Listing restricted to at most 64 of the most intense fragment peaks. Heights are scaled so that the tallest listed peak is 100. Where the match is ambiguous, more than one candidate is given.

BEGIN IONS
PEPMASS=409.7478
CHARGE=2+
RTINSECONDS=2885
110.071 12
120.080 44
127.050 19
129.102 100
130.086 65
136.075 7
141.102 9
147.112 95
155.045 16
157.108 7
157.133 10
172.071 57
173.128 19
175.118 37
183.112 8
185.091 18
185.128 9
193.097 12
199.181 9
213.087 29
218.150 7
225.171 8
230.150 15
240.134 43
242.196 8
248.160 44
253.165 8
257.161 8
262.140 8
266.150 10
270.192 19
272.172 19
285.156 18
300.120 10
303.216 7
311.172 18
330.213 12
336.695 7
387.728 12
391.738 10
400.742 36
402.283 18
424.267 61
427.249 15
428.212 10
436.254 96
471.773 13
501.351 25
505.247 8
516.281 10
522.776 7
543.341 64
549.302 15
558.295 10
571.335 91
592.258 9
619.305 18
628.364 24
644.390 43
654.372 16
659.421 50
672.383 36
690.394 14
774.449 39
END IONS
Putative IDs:
* RLPGFTK 0.70
* RIPGFTK 0.15
What each peak is (top candidate): immonium F 120.080, y1-H2O 129.102, y1-NH3 130.086, y1 147.112, y2-H2O 230.150, a2 242.196, y2 248.160, b2-NH3 253.165, y5-H2O++ 266.150, b2 270.192, b6++ 336.695, prec-H2O++ 400.742, b4 424.267, a5 543.341, y5 549.302, b5 571.335, a6 644.390, b6-H2O 654.372, b6 672.383
Probably mixed in: GNLAPDSAVVKR, charge 3, m/z 409.57; its peaks: b2 172.071, y1 175.118, b3 285.156, y2 303.216, y3 402.283, y4 501.351, y6 659.421, y7 774.449

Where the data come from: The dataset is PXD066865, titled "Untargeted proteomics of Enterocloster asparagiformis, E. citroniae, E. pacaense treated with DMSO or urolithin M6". Experimental condition: material: cell lysate; treatment: vehicle (DMSO); time: 4 h. The peptides result from digestion with trypsin. MS used: Orbitrap Fusion.